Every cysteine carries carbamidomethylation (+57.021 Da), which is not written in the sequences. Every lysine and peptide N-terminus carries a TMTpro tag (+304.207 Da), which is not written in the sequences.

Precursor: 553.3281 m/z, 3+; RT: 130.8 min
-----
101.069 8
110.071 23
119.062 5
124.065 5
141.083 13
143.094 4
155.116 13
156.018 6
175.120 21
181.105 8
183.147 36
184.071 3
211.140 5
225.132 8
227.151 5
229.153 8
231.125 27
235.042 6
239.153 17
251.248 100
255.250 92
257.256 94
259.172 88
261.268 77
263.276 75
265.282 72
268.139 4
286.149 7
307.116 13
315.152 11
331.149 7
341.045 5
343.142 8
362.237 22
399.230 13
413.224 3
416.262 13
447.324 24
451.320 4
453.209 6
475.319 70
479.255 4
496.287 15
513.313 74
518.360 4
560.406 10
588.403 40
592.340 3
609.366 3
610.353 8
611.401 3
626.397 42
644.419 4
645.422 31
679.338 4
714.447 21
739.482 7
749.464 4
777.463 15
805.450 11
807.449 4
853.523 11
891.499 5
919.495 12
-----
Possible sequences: {"GLLGCNIIPLQR": 0.99}
Chemical formula: C67[13C]7H129N19[15N]2O19S | Monoisotopic mass: 1656.9670 Da | Matched intensity: 33% | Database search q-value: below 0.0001 | Taxon: Cricetulus griseus | Order not shown by the fragments: L10-Q11
Explained peaks: 175.120 [y1]; 286.149 [y2-NH3]; 362.237 [b1]; 399.230 [y3-NH3]; 416.262 [y3]; 447.324 [a2]; 475.319 [b2]; 496.287 [y4-NH3]; 513.313 [y4]; 560.406 [a3]; 588.403 [b3]; 592.340 [y10++]; 609.366 [y5-NH3]; 626.397 [y5]; 645.422 [b4]; 739.482 [y6]; 777.463 [a5]; 805.450 [b5]; 853.523 [y7]; 891.499 [a6]; 919.495 [b6]

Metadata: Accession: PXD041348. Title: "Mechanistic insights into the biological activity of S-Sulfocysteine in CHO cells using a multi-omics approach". Biological source: Cricetulus griseus. The sample: run type: fraction series; strain: CHO-K1 GS; material: cells; extract: tryptic peptides, high pH reversed-phase fraction; fraction: fraction 4. Protease: trypsin. Mass spectrometer used: timsTOF Pro.